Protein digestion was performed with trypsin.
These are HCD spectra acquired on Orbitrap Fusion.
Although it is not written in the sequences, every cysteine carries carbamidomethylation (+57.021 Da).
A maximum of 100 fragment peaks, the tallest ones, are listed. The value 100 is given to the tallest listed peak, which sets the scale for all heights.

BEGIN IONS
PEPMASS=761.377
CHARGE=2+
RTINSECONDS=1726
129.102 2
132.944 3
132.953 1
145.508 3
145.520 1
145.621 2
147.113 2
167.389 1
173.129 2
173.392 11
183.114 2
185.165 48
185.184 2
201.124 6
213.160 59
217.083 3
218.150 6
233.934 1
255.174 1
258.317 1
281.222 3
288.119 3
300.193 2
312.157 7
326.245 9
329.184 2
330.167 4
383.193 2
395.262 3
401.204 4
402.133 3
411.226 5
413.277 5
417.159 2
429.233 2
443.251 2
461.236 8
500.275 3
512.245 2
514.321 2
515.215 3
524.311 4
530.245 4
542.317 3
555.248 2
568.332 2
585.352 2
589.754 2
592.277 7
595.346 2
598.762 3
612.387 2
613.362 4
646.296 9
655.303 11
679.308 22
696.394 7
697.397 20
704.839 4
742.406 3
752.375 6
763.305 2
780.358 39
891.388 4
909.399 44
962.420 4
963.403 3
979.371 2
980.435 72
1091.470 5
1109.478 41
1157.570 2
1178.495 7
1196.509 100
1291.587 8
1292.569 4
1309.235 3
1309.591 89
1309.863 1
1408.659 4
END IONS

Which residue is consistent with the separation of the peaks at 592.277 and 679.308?
The two peaks differ by 87.031; this matches serine (S), residue mass 87.032.

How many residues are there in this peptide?
Residues: 14.

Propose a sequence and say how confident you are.
LVLSEAQ(deam)TSMNEAK
Est. probability: 99%

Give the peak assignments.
{"129.10": "y1-H2O", "147.11": "y1", "185.17": "a2", "201.12": "y2-NH3", "213.16": "b2", "217.08": "internal-SE", "218.15": "y2", "288.12": "internal-SEA", "300.19": "internal-VLS", "326.25": "b3", "329.18": "y3-H2O", "330.17": "y3-NH3", "395.26": "b4-H2O", "401.20": "internal-LSEA", "413.28": "b4", "429.23": "internal-VLSE", "461.24": "y4", "514.32": "a5", "524.31": "b5-H2O", "542.32": "b5", "555.25": "y10 2+", "589.75": "y11-H2O 2+", "592.28": "y5", "595.35": "b6-H2O", "598.76": "y11 2+", "613.36": "b6", "646.30": "y12-H2O 2+", "655.30": "y12 2+", "679.31": "y6", "704.84": "y13 2+", "742.41": "b7", "752.38": "parent-H2O 2+", "780.36": "y7", "891.39": "y8-H2O", "909.40": "y8", "962.42": "y9-H2O", "963.40": "y9-NH3", "980.44": "y9", "1091.47": "y10-H2O", "1109.48": "y10", "1178.50": "y11-H2O", "1196.51": "y11", "1291.59": "y12-H2O", "1292.57": "y12-NH3", "1309.59": "y12", "1408.66": "y13"}